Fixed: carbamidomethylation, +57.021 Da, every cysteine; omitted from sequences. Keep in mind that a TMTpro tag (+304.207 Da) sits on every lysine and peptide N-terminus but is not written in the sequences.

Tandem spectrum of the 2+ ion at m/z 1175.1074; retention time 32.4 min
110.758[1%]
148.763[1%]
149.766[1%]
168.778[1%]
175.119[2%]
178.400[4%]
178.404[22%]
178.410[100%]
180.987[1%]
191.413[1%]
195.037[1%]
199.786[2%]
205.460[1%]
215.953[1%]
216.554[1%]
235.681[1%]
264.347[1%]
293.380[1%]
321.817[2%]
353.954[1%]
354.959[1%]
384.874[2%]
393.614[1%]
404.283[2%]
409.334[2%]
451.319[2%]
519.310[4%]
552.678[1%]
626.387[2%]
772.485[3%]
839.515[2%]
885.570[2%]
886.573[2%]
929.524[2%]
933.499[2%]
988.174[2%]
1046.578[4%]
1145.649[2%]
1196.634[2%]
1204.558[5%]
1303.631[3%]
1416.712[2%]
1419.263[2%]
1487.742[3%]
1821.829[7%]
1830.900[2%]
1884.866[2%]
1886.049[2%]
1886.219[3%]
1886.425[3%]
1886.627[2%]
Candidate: VDQNTAIVGSTTGSNYYVR (good)
PTMs: only the fixed ones
Formula: C95[13C]7H162N26[15N]2O35
Mass error: +3.0 ppm
Share of listed intensity explained: 13%
Protein match: 26S proteasome regulatory subunit 6B (PSMC4, P43686)
Protein positions: 96-114
Protein's organism: Homo sapiens
Cleavage: one end was not made by the enzyme
Order not shown by the fragments: Q3-T5, G9-V18
Identified fragments:
110.758[1%] "none"
148.763[1%] "none"
149.766[1%] "none"
168.778[1%] "none"
175.119[2%] "y1"
178.400[4%] "none"
178.404[22%] "none"
178.410[100%] "none"
180.987[1%] "none"
191.413[1%] "none"
195.037[1%] "none"
199.786[2%] "none"
205.460[1%] "none"
215.953[1%] "none"
216.554[1%] "none"
235.681[1%] "none"
264.347[1%] "none"
293.380[1%] "none"
321.817[2%] "none"
353.954[1%] "none"
354.959[1%] "none"
384.874[2%] "none"
393.614[1%] "none"
404.283[2%] "b1"
409.334[2%] "none"
451.319[2%] "none"
519.310[4%] "b2"
552.678[1%] "none"
626.387[2%] "none"
772.485[3%] "none"
839.515[2%] "none"
885.570[2%] "none"
886.573[2%] "none"
929.524[2%] "none"
933.499[2%] "b6"
988.174[2%] "none"
1046.578[4%] "b7"
1145.649[2%] "b8"
1196.634[2%] "none"
1204.558[5%] "y11"
1303.631[3%] "y12"
1416.712[2%] "y13"
1419.263[2%] "none"
1487.742[3%] "y14"
1821.829[7%] "none"
1830.900[2%] "y17"
1884.866[2%] "none"
1886.049[2%] "none"
1886.219[3%] "none"
1886.425[3%] "none"
1886.627[2%] "none"

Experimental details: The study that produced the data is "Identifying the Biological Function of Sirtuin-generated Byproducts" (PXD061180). Species: Homo sapiens. The sample: strain: HCT116; material: cell lysate; extract: soluble fraction after 48-58 °C heat gradient; multiplexed treatments: water control, O-acetyl-ADP-ribose, ADP-ribose, nicotinamide, NAD, AMP (1 mM each). enzyme=trypsin. MS/MS on Orbitrap Fusion Lumos, fragmentation by HCD.